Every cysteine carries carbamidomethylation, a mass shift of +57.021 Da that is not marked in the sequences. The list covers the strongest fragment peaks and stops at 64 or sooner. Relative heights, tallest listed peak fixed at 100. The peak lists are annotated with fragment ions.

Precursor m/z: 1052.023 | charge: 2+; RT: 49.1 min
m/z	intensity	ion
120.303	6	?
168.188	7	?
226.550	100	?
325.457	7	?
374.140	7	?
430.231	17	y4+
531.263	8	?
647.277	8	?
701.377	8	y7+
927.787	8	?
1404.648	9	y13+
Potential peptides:
1) LTNVATVEQNCATGLTPEGK (low)
Measured neutral mass: 2102.031 Da

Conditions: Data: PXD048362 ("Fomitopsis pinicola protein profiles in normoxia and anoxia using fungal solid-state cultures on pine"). The origin of the sample is Fomitopsis pinicola. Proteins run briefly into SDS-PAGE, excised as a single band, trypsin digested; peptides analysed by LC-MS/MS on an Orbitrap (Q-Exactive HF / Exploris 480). Peptides were generated by digestion with trypsin. Note that the instrument was Orbitrap Exploris 480.